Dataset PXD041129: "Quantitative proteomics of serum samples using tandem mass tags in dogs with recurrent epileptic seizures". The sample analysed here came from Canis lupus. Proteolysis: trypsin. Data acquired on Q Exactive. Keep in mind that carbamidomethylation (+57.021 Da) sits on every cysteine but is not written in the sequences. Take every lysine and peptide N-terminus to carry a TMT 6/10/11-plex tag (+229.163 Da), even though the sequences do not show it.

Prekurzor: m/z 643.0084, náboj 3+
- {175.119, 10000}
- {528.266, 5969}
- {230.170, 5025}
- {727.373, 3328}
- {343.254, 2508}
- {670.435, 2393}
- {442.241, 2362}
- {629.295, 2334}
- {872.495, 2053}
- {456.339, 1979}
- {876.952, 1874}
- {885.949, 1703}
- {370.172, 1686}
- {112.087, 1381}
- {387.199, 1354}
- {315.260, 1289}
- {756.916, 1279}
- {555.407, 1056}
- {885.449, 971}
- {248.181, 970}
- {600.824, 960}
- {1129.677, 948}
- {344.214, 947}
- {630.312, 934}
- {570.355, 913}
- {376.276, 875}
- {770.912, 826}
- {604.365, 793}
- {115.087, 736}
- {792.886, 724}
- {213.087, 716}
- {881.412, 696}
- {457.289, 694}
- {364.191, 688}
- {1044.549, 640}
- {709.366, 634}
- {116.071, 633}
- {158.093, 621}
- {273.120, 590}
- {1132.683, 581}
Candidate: LLVDSDGDRPSGVPDR
How sure: near certain, 99%
Modified residues: only the fixed ones | Formula: C78[13C]4H136N23[15N]O29 | Theoretical neutral mass: 1926.0010 Da | Error: +1.3 ppm | Backbone bonds with an ion: 9 of 15 | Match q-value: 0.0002 | Measured neutral mass: 1926.003 Da | Order not fixed by the main ion series: S5-D6, G7-D8, P10-V13, P14-D15
Fragment matches:
175.119,y1
387.199,y3
727.373,y7
364.191,y7++
442.241,y8++
528.266,y10++
629.295,y12++
792.886,y15++
343.254,b1
456.339,b2
555.407,b3
670.435,b4
872.495,b6
1044.549,b8
600.824,b9++
770.912,b13++
876.952,b15++
158.093,y1-NH3
273.120,y2-NH3
370.172,y3-NH3
709.366,y7-H2O
315.260,a1
213.087,PD internal
112.087,R-NH3 immonium
230.170,cleaved tag